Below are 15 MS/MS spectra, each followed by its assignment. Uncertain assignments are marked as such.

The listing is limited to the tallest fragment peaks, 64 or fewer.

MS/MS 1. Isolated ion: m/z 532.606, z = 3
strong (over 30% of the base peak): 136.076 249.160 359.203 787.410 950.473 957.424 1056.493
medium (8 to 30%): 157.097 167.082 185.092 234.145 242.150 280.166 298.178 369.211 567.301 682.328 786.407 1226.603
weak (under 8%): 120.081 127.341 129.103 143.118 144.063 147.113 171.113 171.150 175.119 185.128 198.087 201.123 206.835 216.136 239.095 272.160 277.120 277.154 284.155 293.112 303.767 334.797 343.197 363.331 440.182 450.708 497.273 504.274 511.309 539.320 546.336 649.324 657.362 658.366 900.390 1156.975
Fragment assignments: -
Rank 1: unidentified

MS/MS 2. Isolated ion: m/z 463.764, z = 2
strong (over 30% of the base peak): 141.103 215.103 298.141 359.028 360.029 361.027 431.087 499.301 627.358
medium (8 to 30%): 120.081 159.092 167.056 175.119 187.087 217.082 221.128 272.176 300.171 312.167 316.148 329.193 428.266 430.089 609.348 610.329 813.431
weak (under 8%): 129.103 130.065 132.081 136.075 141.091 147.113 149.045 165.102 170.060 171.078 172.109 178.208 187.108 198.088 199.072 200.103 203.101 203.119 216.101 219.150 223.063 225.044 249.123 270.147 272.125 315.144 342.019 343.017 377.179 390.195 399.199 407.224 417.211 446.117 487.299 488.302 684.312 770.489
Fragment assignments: 159.092: W immonium | 175.119: y1 | 272.176: a2 | 300.171: b2 | 312.167: y3-NH3 | 329.193: y3 | 407.224: y7++ | 428.266: y4 | 499.301: y5 | 610.329: y6-NH3 | 627.358: y6 | 813.431: y7
Rank 1: LWQAVPGR
Confidence: fairly high
Also possible: -
Bond coverage: 6 of 7; Residues the ladder does not order: P6-G7

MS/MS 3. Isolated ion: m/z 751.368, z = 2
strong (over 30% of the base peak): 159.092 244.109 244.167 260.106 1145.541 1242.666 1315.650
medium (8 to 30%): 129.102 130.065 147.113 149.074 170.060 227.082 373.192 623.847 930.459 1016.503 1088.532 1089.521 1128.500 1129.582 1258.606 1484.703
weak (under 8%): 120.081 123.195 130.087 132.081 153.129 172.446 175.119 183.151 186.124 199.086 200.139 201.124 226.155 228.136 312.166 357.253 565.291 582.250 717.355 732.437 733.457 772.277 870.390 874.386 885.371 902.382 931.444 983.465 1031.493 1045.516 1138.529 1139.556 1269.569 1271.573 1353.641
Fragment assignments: -
Rank 1: no reliable match

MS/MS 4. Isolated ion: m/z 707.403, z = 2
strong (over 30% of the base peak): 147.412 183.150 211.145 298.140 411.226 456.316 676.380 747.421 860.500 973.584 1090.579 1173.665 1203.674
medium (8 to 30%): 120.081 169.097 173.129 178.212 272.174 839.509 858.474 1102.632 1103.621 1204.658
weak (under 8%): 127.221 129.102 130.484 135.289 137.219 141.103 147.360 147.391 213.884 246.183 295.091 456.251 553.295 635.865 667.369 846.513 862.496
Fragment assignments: -
Rank 1: unknown

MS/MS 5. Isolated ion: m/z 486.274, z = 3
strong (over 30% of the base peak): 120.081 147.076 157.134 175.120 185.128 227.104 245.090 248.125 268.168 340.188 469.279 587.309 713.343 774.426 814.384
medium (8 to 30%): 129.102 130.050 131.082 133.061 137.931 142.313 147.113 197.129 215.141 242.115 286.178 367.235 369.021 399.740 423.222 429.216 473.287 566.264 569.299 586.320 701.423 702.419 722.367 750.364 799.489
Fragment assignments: -
Rank 1: unknown

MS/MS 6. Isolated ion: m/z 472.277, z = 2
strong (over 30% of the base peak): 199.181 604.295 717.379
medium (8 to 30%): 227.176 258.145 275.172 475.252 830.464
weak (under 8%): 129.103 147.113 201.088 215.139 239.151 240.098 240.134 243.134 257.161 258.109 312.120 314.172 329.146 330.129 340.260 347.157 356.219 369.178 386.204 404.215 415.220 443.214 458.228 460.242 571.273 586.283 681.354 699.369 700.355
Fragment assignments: 129.103: y1-H2O | 147.113: y1 | 199.181: a2 | 201.088: int(EA) | 215.139: int(LE-CO) | 227.176: b2 | 240.098: int(EQ-H2O) | 243.134: int(LE) | 257.161: y2-H2O | 258.109: int(EQ) | 258.145: y2-NH3 | 275.172: y2 | 312.120: int(EAE-H2O) | 314.172: int(LEA) | 329.146: int(AEQ) | 330.129: int(EAE) | 340.260: b3 | 356.219: int(LLE) | 386.204: y3-H2O | 404.215: y3 | 443.214: int(LEAE) | 458.228: y4-NH3 | 475.252: y4 | 586.283: y5-H2O | 604.295: y5 | 699.369: y6-H2O | 700.355: y6-NH3 | 717.379: y6 | 830.464: y7
Rank 1: LLLEAEQK
Confidence: high
Also possible: -
Bond coverage: 7 of 7; Residues the ladder does not order: none

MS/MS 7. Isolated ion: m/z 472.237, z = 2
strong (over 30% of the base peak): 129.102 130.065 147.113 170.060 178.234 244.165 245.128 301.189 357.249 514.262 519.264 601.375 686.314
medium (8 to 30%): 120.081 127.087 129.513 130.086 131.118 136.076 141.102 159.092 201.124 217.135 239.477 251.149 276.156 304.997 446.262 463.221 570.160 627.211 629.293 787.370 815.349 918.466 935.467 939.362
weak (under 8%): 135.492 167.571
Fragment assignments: -
Rank 1: unidentified

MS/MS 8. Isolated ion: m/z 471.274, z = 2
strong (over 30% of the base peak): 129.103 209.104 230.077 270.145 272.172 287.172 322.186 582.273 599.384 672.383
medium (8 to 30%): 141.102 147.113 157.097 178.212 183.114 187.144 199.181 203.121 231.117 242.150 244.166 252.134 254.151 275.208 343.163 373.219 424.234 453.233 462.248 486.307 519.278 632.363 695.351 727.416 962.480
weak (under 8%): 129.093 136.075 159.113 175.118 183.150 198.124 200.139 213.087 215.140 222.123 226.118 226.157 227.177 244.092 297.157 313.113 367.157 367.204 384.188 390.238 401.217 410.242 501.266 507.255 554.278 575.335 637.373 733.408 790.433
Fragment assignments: -
Rank 1: no peptide assigned

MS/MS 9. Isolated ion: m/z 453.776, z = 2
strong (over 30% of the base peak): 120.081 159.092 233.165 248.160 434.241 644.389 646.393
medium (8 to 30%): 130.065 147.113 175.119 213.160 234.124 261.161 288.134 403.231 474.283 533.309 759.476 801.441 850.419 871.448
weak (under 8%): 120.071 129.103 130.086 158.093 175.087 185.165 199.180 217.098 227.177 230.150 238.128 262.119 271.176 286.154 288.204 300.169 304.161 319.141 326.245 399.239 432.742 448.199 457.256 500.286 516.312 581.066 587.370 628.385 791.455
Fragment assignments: 120.081: F immonium | 129.103: y1-H2O | 130.086: y1-NH3 | 147.113: y1 | 159.092: W immonium | 185.165: int(LV-CO) | 199.180: int(IL-CO) | 213.160: int(LV) | 227.177: int(IL) | 230.150: y2-H2O | 233.165: a2 | 248.160: y2 | 261.161: b2 | 286.154: int(VW) | 288.134: int(WT) | 326.245: int(ILV) | 399.239: int(LVW) | 434.241: y3 | 500.286: int(LVWT) | 533.309: y4 | 628.385: y5-H2O | 646.393: y5 | 759.476: y6
Rank 1: FILVWTK
Confidence: fairly high
Also possible: -
Bond coverage: 6 of 6; Residues the ladder does not order: none

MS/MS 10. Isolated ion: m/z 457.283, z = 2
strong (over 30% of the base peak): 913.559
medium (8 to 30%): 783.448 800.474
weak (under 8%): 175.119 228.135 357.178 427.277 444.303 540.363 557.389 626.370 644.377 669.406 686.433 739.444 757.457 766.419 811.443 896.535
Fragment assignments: 175.119: y1 | 228.135: b2 | 357.178: b3 | 427.277: y3-NH3 | 444.303: y3 | 540.363: y4-NH3 | 557.389: y4 | 669.406: y5-NH3 | 686.433: y5 | 739.444: b6 | 783.448: y6-NH3 | 800.474: y6 | 913.559: parent
Rank 1: INELLRR
Confidence: medium
Also possible: INELIRR, very low
The I/L forms fit the peaks equally well.

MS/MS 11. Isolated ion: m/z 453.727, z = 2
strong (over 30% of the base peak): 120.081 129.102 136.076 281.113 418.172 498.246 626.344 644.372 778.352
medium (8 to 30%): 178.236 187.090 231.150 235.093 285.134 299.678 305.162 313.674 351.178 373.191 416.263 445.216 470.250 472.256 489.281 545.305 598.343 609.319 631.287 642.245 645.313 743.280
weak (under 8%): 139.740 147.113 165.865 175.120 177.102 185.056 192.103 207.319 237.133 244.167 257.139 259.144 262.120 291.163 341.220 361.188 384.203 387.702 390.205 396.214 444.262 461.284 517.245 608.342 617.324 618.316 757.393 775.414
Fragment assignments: 120.081: F immonium | 237.133: int(VH) | 257.139: int(HF-CO) | 259.144: b2-NH3 | 262.120: int(FN) | 281.113: y2 | 285.134: int(HF) | 305.162: b5-NH3++ | 313.674: b5++ | 351.178: int(NVH) | 361.188: int(FNV) | 373.191: b3-NH3 | 384.203: int(VHF) | 418.172: y3 | 445.216: parent-NH3++ | 461.284: a4 | 472.256: b4-NH3 | 489.281: b4 | 498.246: int(FNVH) | 517.245: y4 | 598.343: a5 | 609.319: b5-NH3 | 626.344: b5 | 631.287: y5 | 778.352: y6
Rank 1: KFNVHFD
Confidence: fairly high
Also possible: -
Bond coverage: 5 of 6; Residues the ladder does not order: F6-D7

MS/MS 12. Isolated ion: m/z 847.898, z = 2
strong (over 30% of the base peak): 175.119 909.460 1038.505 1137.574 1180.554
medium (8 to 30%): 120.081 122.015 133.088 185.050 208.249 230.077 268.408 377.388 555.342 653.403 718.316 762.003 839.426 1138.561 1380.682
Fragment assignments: -
Rank 1: none found

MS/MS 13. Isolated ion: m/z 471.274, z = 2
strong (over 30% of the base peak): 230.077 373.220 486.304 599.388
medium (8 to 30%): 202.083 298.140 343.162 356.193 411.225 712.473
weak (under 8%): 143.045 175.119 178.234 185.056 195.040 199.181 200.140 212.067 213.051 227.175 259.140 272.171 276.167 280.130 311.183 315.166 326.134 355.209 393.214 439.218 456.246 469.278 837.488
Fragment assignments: 175.119: y1 | 199.181: int(IL-CO) | 202.083: a2 | 212.067: b2-H2O | 213.051: b2-NH3 | 227.175: int(IL) | 230.077: b2 | 259.140: y2-NH3 | 276.167: y2 | 315.166: a3 | 326.134: b3-NH3 | 343.162: b3 | 355.209: y3-H2O | 356.193: y3-NH3 | 373.220: y3 | 439.218: b4-NH3 | 456.246: b4 | 469.278: y4-NH3 | 486.304: y4 | 599.388: y5 | 712.473: y6
Rank 1: DNILLPTR
Confidence: high
Also possible: -
Bond coverage: 6 of 7; Residues the ladder does not order: D1-N2

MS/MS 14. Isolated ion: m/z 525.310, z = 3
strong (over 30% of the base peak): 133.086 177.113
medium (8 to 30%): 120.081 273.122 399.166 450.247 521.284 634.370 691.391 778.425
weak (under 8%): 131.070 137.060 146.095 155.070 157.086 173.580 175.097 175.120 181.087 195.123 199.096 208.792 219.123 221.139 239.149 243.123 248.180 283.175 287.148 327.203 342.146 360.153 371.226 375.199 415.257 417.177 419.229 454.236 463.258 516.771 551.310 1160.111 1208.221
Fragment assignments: -
Rank 1: unidentified

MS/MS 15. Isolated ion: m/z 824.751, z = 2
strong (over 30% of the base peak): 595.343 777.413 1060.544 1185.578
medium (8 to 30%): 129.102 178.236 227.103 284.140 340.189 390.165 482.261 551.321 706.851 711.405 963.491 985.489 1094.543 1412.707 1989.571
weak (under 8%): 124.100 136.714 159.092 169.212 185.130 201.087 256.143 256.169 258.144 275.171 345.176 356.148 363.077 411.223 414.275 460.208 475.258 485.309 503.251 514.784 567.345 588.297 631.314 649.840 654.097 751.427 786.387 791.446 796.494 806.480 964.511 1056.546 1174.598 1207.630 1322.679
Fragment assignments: -
Rank 1: unidentified

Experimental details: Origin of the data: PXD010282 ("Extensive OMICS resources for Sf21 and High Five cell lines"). Species listed for the study: Spodoptera frugiperda and Trichoplusia ni. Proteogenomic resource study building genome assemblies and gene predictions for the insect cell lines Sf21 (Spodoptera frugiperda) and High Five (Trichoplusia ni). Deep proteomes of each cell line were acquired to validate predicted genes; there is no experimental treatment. Protein digestion was performed with trypsin. Fragment peaks have been charge-reduced to 1+ wherever their charge could be determined.